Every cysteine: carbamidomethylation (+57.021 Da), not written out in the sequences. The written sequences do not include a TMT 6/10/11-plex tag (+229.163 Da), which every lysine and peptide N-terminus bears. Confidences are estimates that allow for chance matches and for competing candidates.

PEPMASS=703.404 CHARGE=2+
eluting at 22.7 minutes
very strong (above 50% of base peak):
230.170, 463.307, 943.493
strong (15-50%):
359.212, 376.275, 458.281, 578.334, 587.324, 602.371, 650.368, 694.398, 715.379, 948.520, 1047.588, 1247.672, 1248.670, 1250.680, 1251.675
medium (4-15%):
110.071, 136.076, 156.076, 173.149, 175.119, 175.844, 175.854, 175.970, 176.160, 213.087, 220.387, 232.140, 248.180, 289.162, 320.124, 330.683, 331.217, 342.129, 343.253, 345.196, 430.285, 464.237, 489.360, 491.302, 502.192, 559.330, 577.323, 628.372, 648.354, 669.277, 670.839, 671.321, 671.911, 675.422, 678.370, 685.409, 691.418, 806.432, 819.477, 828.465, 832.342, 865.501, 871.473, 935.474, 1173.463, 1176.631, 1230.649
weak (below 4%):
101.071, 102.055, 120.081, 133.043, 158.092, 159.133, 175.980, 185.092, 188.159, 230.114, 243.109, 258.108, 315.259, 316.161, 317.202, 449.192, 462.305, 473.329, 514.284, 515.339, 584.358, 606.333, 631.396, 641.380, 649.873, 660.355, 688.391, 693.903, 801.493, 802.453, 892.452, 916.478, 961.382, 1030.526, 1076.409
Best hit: EVEQLN(deam)SK [secure]
Modifications: deamidation on N6
Explained intensity: 50%
Bond coverage: 7 of 7
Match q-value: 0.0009
Precursor neutral mass: 1404.793 Da
Order not shown by the fragments: none
Assigned peaks: 376.275 y1; 463.307 y2; 578.334 y3; 691.418 y4; 819.477 y5; 948.520 y6; 1047.588 y7; 359.212 b1; 458.281 b2; 587.324 b3; 715.379 b4; 828.465 b5; 943.493 b6; 1030.526 b7; 802.453 y5-NH3; 331.217 a1; 430.285 a2; 559.330 a3; 694.398 p-H2O++; 230.114 int(EQ-CO); 258.108 int(EQ); 101.071 immonium Q; 102.055 immonium E; 230.170 cleaved tag

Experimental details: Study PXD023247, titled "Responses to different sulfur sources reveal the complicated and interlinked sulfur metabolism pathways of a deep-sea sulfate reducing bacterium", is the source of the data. The sample derives from Oceanidesulfovibrio marinus. Experimental condition: run type: fraction series; strain: CS1; material: cells. Digestion enzyme: trypsin. The instrument in this experiment was Q Exactive Plus; ions were fragmented by HCD.